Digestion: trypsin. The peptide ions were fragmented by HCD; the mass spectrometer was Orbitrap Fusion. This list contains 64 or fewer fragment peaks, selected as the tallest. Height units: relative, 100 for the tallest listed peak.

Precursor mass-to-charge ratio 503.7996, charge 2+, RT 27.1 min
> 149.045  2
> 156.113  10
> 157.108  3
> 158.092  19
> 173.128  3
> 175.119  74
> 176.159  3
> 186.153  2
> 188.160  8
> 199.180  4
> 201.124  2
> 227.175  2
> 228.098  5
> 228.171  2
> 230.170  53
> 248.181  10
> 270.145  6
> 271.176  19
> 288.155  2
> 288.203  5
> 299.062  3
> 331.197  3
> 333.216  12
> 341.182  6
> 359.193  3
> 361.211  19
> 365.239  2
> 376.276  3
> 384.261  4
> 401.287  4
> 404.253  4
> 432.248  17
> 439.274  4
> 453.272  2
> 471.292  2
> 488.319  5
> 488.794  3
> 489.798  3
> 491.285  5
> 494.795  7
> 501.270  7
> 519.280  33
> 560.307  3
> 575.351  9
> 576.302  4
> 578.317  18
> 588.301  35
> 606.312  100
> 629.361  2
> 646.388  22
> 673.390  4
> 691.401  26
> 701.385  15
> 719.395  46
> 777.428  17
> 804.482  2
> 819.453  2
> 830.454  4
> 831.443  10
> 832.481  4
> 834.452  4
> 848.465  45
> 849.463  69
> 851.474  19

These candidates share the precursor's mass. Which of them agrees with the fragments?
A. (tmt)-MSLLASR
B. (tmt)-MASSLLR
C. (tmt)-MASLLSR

B ((tmt)-MASSLLR). The matched b and y ions number 4 for A, 12 for B and 8 for C.

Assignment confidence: 99%
Fragment ions: 175.12: y1+ +R | 288.20: y2+ +L | 401.29: y3+ +L | 488.32: y4+ +S | 575.35: y5+ +S | 646.39: y6+ +A | 361.21: b1+ +(tmt)-M | 432.25: b2+ +A | 519.28: b3+ +S | 606.31: b4+ +S | 719.40: b5+ +L | 832.48: b6+ +L | 157.11: y1-H2O+ | 158.09: y1-NH3+ | 271.18: y2-NH3+ | 384.26: y3-NH3+ | 471.29: y4-NH3+ | 629.36: y6-NH3+ | 501.27: b3-H2O+ | 588.30: b4-H2O+ | 701.39: b5-H2O+ | 333.22: a1+ | 404.25: a2+ | 491.29: a3+ | 578.32: a4+ | 691.40: a5+ | 804.48: a6+ | 494.80: precursor-H2O++ | 173.13: int. SL-CO | 199.18: int. LL-CO | 201.12: int. SL | 227.18: int. LL | 270.15: int. SSL-H2O | 288.16: int. SSL | 359.19: int. ASSL | 230.17: cleaved tag